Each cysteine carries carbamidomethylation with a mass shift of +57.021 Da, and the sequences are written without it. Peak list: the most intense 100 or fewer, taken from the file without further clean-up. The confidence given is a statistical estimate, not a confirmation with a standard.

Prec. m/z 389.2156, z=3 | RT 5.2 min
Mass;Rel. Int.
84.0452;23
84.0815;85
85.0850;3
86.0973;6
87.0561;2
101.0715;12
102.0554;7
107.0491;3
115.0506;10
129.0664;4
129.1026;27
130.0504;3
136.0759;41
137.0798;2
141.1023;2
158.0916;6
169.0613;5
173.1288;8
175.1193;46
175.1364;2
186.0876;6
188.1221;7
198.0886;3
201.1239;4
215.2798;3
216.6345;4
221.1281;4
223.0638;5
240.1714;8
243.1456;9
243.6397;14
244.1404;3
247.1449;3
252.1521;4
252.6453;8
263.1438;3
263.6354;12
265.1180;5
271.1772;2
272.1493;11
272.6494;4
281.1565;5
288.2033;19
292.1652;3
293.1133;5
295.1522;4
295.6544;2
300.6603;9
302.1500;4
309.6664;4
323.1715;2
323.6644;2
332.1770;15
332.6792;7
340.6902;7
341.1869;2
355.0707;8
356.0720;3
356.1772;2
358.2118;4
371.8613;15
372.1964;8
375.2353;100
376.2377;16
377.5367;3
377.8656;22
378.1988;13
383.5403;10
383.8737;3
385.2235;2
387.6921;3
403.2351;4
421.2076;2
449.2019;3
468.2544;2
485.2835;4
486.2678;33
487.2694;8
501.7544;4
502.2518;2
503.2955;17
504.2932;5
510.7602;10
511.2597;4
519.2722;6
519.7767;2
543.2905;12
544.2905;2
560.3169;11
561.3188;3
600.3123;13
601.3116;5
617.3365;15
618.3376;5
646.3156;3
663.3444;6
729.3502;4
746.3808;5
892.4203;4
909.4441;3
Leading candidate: KKYEGGQSIR (confidence 99%)
Mods: none | Molecular formula: C50H84N16O16 | Calculated monoisotopic mass: 1164.6251 Da | Matched intensity: 80% | Backbone bonds with an ion: 9 of 9 | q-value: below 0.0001 | Taxon: Frankia alni | Order not shown by the fragments: none
Annotated peaks:
y1: 175.1193
y2: 288.2033
y3: 375.2353
y3(2+): 188.1221
y4: 503.2955
y4(2+): 252.1521
y5: 560.3169
y6: 617.3365
y7: 746.3808
y8: 909.4441
y9(2+): 519.2722
b2(2+): 129.1026
b6: 663.3444
b6(2+): 332.1770
y1-NH3: 158.0916
y2-NH3: 271.1772
y3-NH3: 358.2118
y4-H2O: 485.2835
y4-NH3: 486.2678
y4-H2O(2+): 243.1456
y4-NH3(2+): 243.6397
y5-NH3: 543.2905
y5-NH3(2+): 272.1493
y6-NH3: 600.3123
y6-NH3(2+): 300.6603
y7-NH3: 729.3502
y8-NH3: 892.4203
y9-NH3(2+): 510.7602
b2-NH3: 240.1714
b3-NH3: 403.2351
b5-NH3(2+): 295.1522
b6-NH3: 646.3156
b6-H2O(2+): 323.1715
b6-NH3(2+): 323.6644
p-NH3(3+): 383.5403
GG-CO internal: 87.0561
GG internal: 115.0506
SI-CO internal: 173.1288
GQ internal: 186.0876
SI internal: 201.1239
YE-CO internal: 265.1180
KY internal: 292.1652
YE internal: 293.1133
KYE internal: 421.2076
Imm-E-H2O: 84.0452
Imm-K-NH3: 84.0815
Imm-L/I: 86.0973
Imm-Q: 101.0715
Imm-E: 102.0554
Imm-Y: 136.0759
Imm-K-NH3 isotope: 85.0850
Imm-Y isotope: 137.0798
y4-NH3(2+) isotope: 244.1404
y5-NH3(2+) isotope: 272.6494
b5-NH3(2+) isotope: 295.6544
b6(2+) isotope: 332.6792
y3 isotope: 376.2377
p-NH3(3+) isotope: 383.8737
y4-NH3 isotope: 487.2694
y9-NH3(2+) isotope: 511.2597
y9(2+) isotope: 519.7767
y5-NH3 isotope: 544.2905
y5 isotope: 561.3188
y6-NH3 isotope: 601.3116
y6 isotope: 618.3376

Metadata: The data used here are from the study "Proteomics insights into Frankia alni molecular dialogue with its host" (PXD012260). Species: Frankia alni ACN14a. Proteins were proteolysed with trypsin. Spectra from Q Exactive.